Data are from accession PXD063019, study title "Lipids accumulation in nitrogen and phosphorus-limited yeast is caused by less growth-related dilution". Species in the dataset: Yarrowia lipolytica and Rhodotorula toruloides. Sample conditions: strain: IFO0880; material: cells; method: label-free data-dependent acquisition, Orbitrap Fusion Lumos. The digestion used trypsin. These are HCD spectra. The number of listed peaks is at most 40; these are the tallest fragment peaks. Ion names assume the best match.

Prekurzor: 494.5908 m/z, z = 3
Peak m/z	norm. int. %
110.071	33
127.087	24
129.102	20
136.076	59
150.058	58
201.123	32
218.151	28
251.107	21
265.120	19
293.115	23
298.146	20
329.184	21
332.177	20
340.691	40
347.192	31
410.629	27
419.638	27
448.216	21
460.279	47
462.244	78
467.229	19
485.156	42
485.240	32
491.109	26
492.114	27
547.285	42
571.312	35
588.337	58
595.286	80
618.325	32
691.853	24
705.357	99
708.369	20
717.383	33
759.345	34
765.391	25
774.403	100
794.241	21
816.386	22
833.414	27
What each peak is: 774.40: y7+ | 595.29: b5+ | 588.34: y5+ | 460.28: y4+ | 571.31: y5-NH3+ | 717.38: y6+ | 110.07: imm H | 201.12: b2+ | 347.19: y3+ | 218.15: y2+ | 765.39: b7+ | 691.85: y12++ | 329.18: y3-H2O+ | 129.10: y1-H2O+ | 708.37: b6+ | 298.15: b5++ | 467.23: b4+
Putative peptide: VTHEQLGEQIEAK, secure
Bonds covered: 10 of 12
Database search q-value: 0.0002
Precursor neutral mass: 1480.751 Da